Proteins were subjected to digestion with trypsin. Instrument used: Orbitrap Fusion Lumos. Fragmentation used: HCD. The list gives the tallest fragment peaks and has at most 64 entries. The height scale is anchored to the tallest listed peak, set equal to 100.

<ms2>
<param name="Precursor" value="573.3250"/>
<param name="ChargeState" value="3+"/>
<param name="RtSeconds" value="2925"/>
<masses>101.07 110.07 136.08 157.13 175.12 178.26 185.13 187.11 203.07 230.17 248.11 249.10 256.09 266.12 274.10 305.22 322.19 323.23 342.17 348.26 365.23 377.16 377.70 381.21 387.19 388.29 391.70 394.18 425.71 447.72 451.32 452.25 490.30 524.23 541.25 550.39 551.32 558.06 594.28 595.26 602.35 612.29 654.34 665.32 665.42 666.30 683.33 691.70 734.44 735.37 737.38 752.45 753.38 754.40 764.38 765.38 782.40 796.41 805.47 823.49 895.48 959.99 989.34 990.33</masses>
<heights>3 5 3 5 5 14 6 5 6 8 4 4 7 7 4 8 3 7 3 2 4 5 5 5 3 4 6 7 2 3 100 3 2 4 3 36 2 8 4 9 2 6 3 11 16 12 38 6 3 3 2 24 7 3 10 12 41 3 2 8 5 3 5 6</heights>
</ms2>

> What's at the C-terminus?
K = lysine.

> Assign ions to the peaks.
a1 101.07; imm H 110.07; internal-LA-CO 157.13; internal-LA 185.13; internal-SD 203.07; b2-H2O 248.11; b2-NH3 249.10; internal-ASD-H2O 256.09; b2 266.12; internal-ASD 274.10; whole tag 305.22; b6++ 342.17; b3-NH3 377.16; internal-LASD 387.19; b7++ 391.70; b3 394.18; y1 451.32; b4-NH3 524.23; b4 541.25; y2 550.39; b5-H2O 594.28; b5-NH3 595.26; b5 612.29; b6-H2O 665.32; y3 665.42; b6-NH3 666.30; b6 683.33; y4-H2O 734.44; y4 752.45; a7 754.40; b7-H2O 764.38; b7-NH3 765.38; b7 782.40; y5-H2O 805.47; y5 823.49; b8 895.48

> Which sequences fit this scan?
QHQFAAVLASDVK(+304.21) (confident, 99%)

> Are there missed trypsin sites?
It has none.

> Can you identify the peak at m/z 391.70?
m/z 391.70, ion b7++, the first 7 residues (QHQFAAV), charge 2+.

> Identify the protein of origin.
Nebulette (Nebl, B7ZCI2), residues 256 to 268.